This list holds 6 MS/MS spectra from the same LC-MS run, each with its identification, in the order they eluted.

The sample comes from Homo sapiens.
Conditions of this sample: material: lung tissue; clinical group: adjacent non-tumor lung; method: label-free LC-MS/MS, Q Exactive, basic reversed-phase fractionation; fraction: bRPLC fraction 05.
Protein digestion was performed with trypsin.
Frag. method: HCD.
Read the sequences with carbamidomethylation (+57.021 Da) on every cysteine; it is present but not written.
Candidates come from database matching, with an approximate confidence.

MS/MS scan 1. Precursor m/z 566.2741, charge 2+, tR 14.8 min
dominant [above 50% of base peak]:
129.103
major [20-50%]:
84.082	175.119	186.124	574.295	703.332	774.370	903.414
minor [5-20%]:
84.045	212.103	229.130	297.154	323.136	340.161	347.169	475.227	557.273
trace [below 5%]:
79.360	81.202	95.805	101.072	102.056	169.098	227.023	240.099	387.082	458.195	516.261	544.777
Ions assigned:
  774.37 y7
  903.41 y8
  84.08 imm(K-NH3)
  175.12 y1
  703.33 y6
  574.30 y5
  212.10 b2-NH3
  475.23 y4
  347.17 y3
  84.05 imm(E-H2O)
  229.13 b2
  557.27 precursor-H2O²⁺
  340.16 b3-H2O
  516.26 y9²⁺
  101.07 imm(Q)
  102.06 imm(E)
  458.20 y4-NH3
Possible identities:
  [Carbamyl]-GKEAEVQGDR (confident)
Precursor mass error: +1.8 ppm | Observed mass: 1130.534 Da | Residues whose order the peaks leave open: G8-D9

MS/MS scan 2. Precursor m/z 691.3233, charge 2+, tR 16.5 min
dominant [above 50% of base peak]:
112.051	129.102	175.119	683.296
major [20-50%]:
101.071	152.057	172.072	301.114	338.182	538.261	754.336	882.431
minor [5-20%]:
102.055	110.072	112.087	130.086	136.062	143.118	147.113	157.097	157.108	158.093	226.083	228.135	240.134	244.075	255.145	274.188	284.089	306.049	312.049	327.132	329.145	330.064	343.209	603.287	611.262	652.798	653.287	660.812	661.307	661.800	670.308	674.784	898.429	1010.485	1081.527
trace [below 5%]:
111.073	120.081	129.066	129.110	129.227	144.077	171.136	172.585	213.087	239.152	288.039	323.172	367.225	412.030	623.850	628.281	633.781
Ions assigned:
  175.12 y1
  338.18 y2
  882.43 y7
  754.34 y6
  301.11 b2
  172.07 b1
  538.26 y4
  101.07 imm(Q)
  284.09 b2-NH3
  1010.49 y8
  102.06 imm(E)
  1081.53 y9
  653.29 y5
  112.09 imm(R-NH3)
  329.15 int EAQ
  158.09 y1-NH3
  157.11 y1-H2O
  144.08 a1
Possible identities:
  [Carbamyl]-QEAQKTDAEYR (confident)
Precursor mass error: +3.7 ppm | Observed mass: 1380.632 Da | Residues whose order the peaks leave open: A8-E9

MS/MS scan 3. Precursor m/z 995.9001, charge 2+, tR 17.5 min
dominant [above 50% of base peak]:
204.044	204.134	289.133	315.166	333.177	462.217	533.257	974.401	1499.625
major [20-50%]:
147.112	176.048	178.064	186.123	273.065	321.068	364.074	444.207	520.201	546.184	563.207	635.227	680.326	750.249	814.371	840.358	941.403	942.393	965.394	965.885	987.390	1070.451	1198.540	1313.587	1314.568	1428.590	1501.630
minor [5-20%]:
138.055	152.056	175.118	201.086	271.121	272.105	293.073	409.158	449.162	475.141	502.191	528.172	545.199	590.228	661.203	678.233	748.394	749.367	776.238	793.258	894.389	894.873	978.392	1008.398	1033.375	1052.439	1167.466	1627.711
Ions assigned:
  204.13 y2
  315.17 y3-H2O
  333.18 y3
  533.26 y5
  1499.63 y13
  289.13 int CK
  204.04 b1
  462.22 y4
  1198.54 y10
  941.40 y8
  987.39 precursor-NH3²⁺
  1428.59 y12
  840.36 y7
  1313.59 y11
  1070.45 y9
  563.21 b4
  444.21 y4-H2O
  680.33 y6
  364.07 b2
  176.05 a1
  147.11 y1
  546.18 b4-NH3
  186.12 y2-H2O
  814.37 y14²⁺
  776.24 b6-NH3
  894.39 y15²⁺
  793.26 b6
  475.14 b3-NH3
  545.20 b4-H2O
  661.20 b5-NH3
  201.09 int AE
  1052.44 y9-H2O
  1627.71 y14
  678.23 b5
  1033.38 b8-NH3
Possible identities:
  [Carbamyl]-CCKADDKETCFAEEGK (confident)
Precursor mass error: -0.5 ppm | Observed mass: 1989.786 Da | Residues whose order the peaks leave open: none

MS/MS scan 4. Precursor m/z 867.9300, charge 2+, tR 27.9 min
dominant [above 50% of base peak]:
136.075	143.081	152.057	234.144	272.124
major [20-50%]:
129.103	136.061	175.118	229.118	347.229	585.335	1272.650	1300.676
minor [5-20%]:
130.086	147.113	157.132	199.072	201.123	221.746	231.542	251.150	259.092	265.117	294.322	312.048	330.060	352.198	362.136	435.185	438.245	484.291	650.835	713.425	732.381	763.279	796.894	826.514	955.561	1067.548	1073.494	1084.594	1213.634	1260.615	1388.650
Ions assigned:
  143.08 b1
  272.12 b2
  234.14 y2
  136.08 imm(Y)
  129.10 y1-H2O
  1300.68 y11
  585.34 y5
  347.23 y3
  147.11 y1
  435.19 b3
  713.43 y6
  955.56 y8
  484.29 y4
  130.09 y1-NH3
  1084.59 y9
  826.51 y7
  352.20 int THI
  796.89 y13²⁺
  259.09 int EE
  201.12 int IS
  1213.63 y10
  1388.65 b11
  650.84 y11²⁺
  732.38 y12²⁺
  251.15 int HI
Possible identities:
  [Carbamyl]-VEYSEEELKTHISK (confident)
Precursor mass error: -1.0 ppm | Observed mass: 1733.845 Da | Residues whose order the peaks leave open: none

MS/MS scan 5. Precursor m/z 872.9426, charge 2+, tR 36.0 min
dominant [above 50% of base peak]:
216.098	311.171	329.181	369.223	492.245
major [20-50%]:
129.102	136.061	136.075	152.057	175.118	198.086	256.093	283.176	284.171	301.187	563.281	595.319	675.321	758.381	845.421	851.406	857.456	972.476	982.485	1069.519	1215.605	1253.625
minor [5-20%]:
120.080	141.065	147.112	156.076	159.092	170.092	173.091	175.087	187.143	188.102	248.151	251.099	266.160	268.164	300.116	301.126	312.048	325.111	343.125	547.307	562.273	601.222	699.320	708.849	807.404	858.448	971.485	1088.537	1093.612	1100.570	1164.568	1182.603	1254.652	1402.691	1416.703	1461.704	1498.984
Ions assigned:
  329.18 b3
  216.10 b2
  492.25 b4
  311.17 b3-H2O
  136.08 imm(Y)
  284.17 y2
  198.09 b2-H2O
  129.10 y1-H2O
  845.42 y7
  563.28 b5
  1069.52 y9
  1253.63 y11
  982.49 y8
  675.32 y5
  301.19 a3
  266.16 y2-H2O
  971.49 b9
  1182.60 y10
  1416.70 y12
  147.11 y1
  188.10 a2
  1461.70 b13
  807.40 y14-NH3²⁺
  708.85 y12²⁺
  1164.57 y10-H2O
Possible identities:
  [Carbamyl]-ATLYALSHAVNNYHK (confident)
Precursor mass error: +0.8 ppm | Observed mass: 1743.871 Da | Residues whose order the peaks leave open: A1-T2, N11-Y13

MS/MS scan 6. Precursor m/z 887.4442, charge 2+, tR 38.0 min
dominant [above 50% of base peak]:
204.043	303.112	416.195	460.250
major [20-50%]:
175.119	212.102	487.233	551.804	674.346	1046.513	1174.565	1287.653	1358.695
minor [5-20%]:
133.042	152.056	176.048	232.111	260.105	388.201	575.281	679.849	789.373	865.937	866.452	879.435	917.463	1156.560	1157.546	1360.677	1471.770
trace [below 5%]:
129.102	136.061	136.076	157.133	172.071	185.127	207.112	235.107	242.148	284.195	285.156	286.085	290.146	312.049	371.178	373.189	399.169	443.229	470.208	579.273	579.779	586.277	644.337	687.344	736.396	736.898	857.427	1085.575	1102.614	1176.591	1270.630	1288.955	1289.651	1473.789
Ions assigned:
  303.11 b2
  204.04 b1
  460.25 y4
  416.20 b3
  1358.70 y12
  487.23 b4
  175.12 y1
  1174.57 y10
  1287.65 y11
  674.35 y6
  1046.51 y9
  917.46 y8
  789.37 y7
  1157.55 y10-NH3
  1471.77 y13
  176.05 a1
  679.85 y12²⁺
  1156.56 y10-H2O
  388.20 a3
  133.04 imm(C(cam))
  575.28 y5
  579.78 y10-NH3²⁺ M+1
  579.27 y10-NH3²⁺
  185.13 int IA
  736.90 y13²⁺ M+1
  242.15 int LQ
  736.40 y13²⁺
  284.20 int VIA
  857.43 b7
  1270.63 y11-NH3
  157.13 int IA-CO
  443.23 y4-NH3
  290.15 y2
  644.34 y11²⁺
Possible identities:
  [Carbamyl]-CVIALQEKDVDGLDR (confident)
Precursor mass error: +0.6 ppm | Observed mass: 1772.874 Da | Residues whose order the peaks leave open: G12-L13